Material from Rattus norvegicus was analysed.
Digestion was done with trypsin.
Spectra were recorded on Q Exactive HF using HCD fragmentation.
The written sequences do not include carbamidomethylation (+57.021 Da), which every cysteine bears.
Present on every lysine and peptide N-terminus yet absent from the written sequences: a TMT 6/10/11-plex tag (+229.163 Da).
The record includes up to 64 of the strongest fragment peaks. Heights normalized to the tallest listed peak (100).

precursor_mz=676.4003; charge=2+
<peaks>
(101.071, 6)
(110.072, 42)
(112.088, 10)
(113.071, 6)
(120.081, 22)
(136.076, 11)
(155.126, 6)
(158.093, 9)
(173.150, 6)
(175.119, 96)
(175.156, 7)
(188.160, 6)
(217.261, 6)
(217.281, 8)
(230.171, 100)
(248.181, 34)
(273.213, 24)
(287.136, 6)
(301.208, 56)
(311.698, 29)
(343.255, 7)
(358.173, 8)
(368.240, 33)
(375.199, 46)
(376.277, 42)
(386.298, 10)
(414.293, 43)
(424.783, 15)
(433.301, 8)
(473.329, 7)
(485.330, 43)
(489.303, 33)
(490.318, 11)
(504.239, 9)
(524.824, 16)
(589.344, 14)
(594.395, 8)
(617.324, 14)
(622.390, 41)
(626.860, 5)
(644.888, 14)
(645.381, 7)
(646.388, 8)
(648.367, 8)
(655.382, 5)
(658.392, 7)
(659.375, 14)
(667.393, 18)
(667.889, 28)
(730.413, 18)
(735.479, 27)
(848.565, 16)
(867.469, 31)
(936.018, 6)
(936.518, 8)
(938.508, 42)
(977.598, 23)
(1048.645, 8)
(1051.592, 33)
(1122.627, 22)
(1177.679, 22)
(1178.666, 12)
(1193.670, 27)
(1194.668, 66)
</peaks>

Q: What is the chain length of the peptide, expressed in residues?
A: Peptide length = 10 residues.

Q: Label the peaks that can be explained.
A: 175.119 [y1] | 375.199 [y3] | 504.239 [y4] | 617.324 [y5] | 730.413 [y6] | 867.469 [y7] | 938.508 [y8] | 1051.592 [y9] | 301.208 [b1] | 414.293 [b2] | 485.330 [b3] | 622.390 [b4] | 735.479 [b5] | 368.240 [b5++] | 848.565 [b6] | 424.783 [b6++] | 977.598 [b7] | 489.303 [b7++] | 1048.645 [b8] | 524.824 [b8++] | 1177.679 [b9] | 589.344 [b9++] | 158.093 [y1-NH3] | 287.136 [y2-NH3] | 358.173 [y3-NH3] | 273.213 [a1] | 386.298 [a2] | 594.395 [a4] | 667.393 [prec-H2O++] | 667.889 [prec-NH3++] | 110.072 [immonium H] | 112.088 [immonium R-NH3] | 230.171 [whole tag]

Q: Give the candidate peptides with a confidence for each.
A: ALAHLLEAER (confidence 99%)

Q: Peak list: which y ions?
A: y1, y3, y4, y5, y6, y7, y8 and y9.